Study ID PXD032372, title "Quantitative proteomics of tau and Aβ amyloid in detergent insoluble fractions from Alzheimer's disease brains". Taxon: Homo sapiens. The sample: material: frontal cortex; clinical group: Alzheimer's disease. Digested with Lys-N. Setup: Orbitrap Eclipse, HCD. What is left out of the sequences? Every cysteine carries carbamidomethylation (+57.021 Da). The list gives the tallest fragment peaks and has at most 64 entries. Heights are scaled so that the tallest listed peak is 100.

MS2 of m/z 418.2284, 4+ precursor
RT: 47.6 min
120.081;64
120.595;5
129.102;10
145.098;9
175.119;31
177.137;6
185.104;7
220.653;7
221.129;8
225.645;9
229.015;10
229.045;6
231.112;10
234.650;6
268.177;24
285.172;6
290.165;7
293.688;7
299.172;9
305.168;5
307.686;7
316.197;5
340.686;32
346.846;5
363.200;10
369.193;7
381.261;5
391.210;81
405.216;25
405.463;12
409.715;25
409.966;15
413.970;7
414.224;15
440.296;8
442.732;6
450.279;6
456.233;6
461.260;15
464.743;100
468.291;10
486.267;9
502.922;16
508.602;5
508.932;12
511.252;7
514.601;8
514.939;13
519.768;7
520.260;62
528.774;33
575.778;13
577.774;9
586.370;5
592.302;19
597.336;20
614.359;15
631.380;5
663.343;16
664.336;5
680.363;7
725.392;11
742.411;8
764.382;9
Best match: KRISEQFTAMFRR (99%)
Modified residues: none; Elemental formula: C73H120N24O19S; Precursor mass error: -2.2 ppm; Explained intensity: 68%; Bonds covered: 7 of 12; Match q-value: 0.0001; Neutral mass: 1668.884 Da
Labelled peaks: 464.74 is y7++ | 391.21 is y6++ | 120.08 is Imm-F | 520.26 is y8-NH3++ | 528.77 is y8++ | 340.69 is y5++ | 175.12 is y1 | 268.18 is b2-NH3 | 597.34 is b5-NH3 | 592.30 is y4-NH3 | 663.34 is y5-NH3 | 461.26 is y3-NH3 | 614.36 is b5 | 514.94 is y12+++ 13C | 725.39 is b6-NH3 | 468.29 is b4-NH3 | 363.20 is b6-NH3++ | 299.17 is b5-NH3++ | 764.38 is y6-NH3 | 486.27 is RISE internal | 514.60 is y12+++ | 742.41 is b6 | 519.77 is y8-H2O++ | 307.69 is b5++ | 413.97 is precursor-NH3++++ | 680.36 is y5 | 456.23 is y7-NH3++ | 234.65 is b4-NH3++ | 381.26 is b3-NH3 | 586.37 is a5 | 305.17 is y4++